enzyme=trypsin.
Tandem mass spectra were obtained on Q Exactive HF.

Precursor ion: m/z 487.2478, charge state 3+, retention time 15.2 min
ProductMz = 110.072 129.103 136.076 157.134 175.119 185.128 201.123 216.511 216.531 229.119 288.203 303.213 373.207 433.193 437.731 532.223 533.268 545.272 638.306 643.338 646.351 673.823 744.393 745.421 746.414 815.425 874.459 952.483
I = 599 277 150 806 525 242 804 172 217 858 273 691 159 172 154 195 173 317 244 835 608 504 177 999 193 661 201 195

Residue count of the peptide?
The peptide has 13 residues.

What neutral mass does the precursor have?
1458.722 Da; that is (m/z − 1.00728) times 3.

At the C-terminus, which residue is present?
R = arginine.

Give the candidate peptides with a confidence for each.
LAADHHATPEELR (99%)

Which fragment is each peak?
110.072 is imm(H); 157.134 is a2; 175.119 is y1; 185.128 is b2; 288.203 is y2; 545.272 is y9 2+; 638.306 is y11 2+; 643.338 is y5; 673.823 is y12 2+; 744.393 is y6; 815.425 is y7; 952.483 is y8

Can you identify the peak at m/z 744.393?
That's y6 at m/z 744.393, in other words the last 6 residues (TPEELR), charge 1+.

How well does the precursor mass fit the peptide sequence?
The error is 0.0 ppm, given a calculated m/z of 487.2478.

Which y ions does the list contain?
y1, y2, y5, y6, y7, y8, y9, y11 and y12.

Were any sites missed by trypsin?
No, none.